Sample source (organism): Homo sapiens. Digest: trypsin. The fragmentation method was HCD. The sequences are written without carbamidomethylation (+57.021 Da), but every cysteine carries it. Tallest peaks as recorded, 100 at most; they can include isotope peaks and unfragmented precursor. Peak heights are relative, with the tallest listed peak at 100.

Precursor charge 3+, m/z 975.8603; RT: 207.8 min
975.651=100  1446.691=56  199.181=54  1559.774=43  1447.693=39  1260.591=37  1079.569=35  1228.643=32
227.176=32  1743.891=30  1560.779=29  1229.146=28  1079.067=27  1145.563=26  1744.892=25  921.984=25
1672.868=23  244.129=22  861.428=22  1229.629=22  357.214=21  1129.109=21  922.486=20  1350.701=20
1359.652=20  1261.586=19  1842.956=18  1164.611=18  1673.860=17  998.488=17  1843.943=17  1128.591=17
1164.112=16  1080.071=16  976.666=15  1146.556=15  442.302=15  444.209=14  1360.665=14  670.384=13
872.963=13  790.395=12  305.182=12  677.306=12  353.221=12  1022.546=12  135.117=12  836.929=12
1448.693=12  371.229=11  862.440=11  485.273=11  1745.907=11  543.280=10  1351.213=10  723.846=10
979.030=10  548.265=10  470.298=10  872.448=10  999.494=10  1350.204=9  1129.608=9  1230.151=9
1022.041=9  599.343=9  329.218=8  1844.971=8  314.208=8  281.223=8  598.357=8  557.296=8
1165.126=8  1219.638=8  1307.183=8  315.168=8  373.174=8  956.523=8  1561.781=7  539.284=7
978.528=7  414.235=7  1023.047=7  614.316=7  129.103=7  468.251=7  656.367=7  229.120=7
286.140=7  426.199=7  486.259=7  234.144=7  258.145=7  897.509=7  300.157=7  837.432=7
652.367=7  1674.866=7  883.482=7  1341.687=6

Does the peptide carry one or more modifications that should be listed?
None to report.

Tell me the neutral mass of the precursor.
Computed: 2924.559 Da. Method: (m/z − 1.00728) × 3.

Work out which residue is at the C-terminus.
Residue: lysine (K).

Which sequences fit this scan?
LLSGVEAVNSIVALLSVDFHALEQDASK
Posterior probability: 0.99

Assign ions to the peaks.
m/z 129.103: y1-H2O
m/z 199.181: a2
m/z 227.176: b2
m/z 229.120: internal VE
m/z 234.144: y2
m/z 244.129: internal SGV
m/z 258.145: internal LSG
m/z 286.140: internal GVE
m/z 300.157: internal VEA
m/z 305.182: y3
m/z 314.208: b3
m/z 315.168: internal NSI
m/z 353.221: b4-H2O
m/z 357.214: internal LSGV
m/z 371.229: b4
m/z 373.174: internal SGVE
m/z 414.235: internal VNSI
m/z 442.302: a5
m/z 470.298: b5
m/z 548.265: y5
m/z 599.343: b6
m/z 652.367: b7-H2O
m/z 670.384: b7
m/z 677.306: y6
m/z 723.846: y13(2+)
m/z 790.395: y7
m/z 836.929: y15(2+)
m/z 837.432: y15(2+) M+1
m/z 861.428: y8
m/z 872.448: y16(2+)
m/z 883.482: b9
m/z 921.984: y17(2+)
m/z 922.486: y17(2+) M+1
m/z 978.528: y18(2+)
m/z 979.030: y18(2+) M+1
m/z 998.488: y9
m/z 999.494: y9 M+1
m/z 1022.041: y19(2+)
m/z 1022.546: y19(2+) M+1
m/z 1023.047: y19(2+) M+2
m/z 1079.067: y20(2+)
m/z 1079.569: y20(2+) M+1
m/z 1080.071: y20(2+) M+2
m/z 1128.591: y21(2+)
m/z 1145.563: y10
m/z 1164.112: y22(2+)
m/z 1164.611: y22(2+) M+1
m/z 1219.638: y23-H2O(2+)
m/z 1228.643: y23(2+)
m/z 1229.146: y23(2+) M+1
m/z 1260.591: y11
m/z 1261.586: y11 M+1
m/z 1341.687: y26-NH3(2+)
m/z 1350.204: y26(2+)
m/z 1350.701: y26(2+) M+1
m/z 1351.213: y26(2+) M+2
m/z 1359.652: y12
m/z 1360.665: y12 M+1
m/z 1446.691: y13
m/z 1447.693: y13 M+1
m/z 1448.693: y13 M+2
m/z 1559.774: y14
m/z 1560.779: y14 M+1
m/z 1561.781: y14 M+2
m/z 1672.868: y15
m/z 1673.860: y15 M+1
m/z 1674.866: y15 M+2
m/z 1743.891: y16
m/z 1744.892: y16 M+1
m/z 1745.907: y16 M+2
m/z 1842.956: y17

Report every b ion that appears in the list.
b2, b3, b4, b5, b6, b7 and b9.